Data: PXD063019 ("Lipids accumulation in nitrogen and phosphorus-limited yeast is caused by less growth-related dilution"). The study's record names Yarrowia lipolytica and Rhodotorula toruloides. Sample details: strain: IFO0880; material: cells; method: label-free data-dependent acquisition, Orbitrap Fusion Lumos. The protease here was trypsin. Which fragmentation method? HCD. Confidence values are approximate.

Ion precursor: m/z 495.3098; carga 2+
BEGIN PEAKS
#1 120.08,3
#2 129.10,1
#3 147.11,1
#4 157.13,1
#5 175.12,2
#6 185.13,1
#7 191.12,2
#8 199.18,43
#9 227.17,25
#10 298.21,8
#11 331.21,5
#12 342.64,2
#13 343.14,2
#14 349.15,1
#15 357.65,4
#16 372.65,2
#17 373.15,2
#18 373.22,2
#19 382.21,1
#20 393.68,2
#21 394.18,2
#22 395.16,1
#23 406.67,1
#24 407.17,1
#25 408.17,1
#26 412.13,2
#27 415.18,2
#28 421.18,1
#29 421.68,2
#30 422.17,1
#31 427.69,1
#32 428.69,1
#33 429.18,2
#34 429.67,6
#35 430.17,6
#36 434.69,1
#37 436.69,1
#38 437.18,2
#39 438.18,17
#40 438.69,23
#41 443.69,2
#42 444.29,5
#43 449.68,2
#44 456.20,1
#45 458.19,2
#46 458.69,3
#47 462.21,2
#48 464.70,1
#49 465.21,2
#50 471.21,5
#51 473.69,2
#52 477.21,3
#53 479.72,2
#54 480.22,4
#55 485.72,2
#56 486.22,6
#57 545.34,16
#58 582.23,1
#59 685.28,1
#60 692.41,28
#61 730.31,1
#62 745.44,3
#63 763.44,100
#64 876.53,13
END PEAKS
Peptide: LLAFTLGVR
Est. probability: 99%
Modifications: none
Chemical formula: C47H80N12O11
Calculated mass: 988.6070 Da
Error: -1.9 ppm
Backbone bonds with an ion: 7 of 8
Precursor neutral mass: 988.605 Da
Cleavage: one end was not made by the enzyme
Interpreted peaks:
BEGIN PEAKS
#1 120.08,3 (imm F)
#2 129.10,1 (?)
#3 147.11,1 (?)
#4 157.13,1 (int. LA-CO)
#5 175.12,2 (y1)
#6 185.13,1 (int. LA)
#7 191.12,2 (?)
#8 199.18,43 (a2)
#9 227.17,25 (b2)
#10 298.21,8 (b3)
#11 331.21,5 (y3)
#12 342.64,2 (?)
#13 343.14,2 (?)
#14 349.15,1 (?)
#15 357.65,4 (?)
#16 372.65,2 (?)
#17 373.15,2 (?)
#18 373.22,2 (y7-H2O 2+)
#19 382.21,1 (?)
#20 393.68,2 (?)
#21 394.18,2 (?)
#22 395.16,1 (?)
#23 406.67,1 (?)
#24 407.17,1 (?)
#25 408.17,1 (?)
#26 412.13,2 (?)
#27 415.18,2 (?)
#28 421.18,1 (?)
#29 421.68,2 (?)
#30 422.17,1 (?)
#31 427.69,1 (?)
#32 428.69,1 (?)
#33 429.18,2 (?)
#34 429.67,6 (?)
#35 430.17,6 (?)
#36 434.69,1 (?)
#37 436.69,1 (?)
#38 437.18,2 (?)
#39 438.18,17 (?)
#40 438.69,23 (?)
#41 443.69,2 (?)
#42 444.29,5 (y4)
#43 449.68,2 (?)
#44 456.20,1 (?)
#45 458.19,2 (?)
#46 458.69,3 (?)
#47 462.21,2 (?)
#48 464.70,1 (?)
#49 465.21,2 (?)
#50 471.21,5 (?)
#51 473.69,2 (?)
#52 477.21,3 (?)
#53 479.72,2 (?)
#54 480.22,4 (?)
#55 485.72,2 (?)
#56 486.22,6 (?)
#57 545.34,16 (y5)
#58 582.23,1 (?)
#59 685.28,1 (?)
#60 692.41,28 (y6)
#61 730.31,1 (?)
#62 745.44,3 (y7-H2O)
#63 763.44,100 (y7)
#64 876.53,13 (y8)
END PEAKS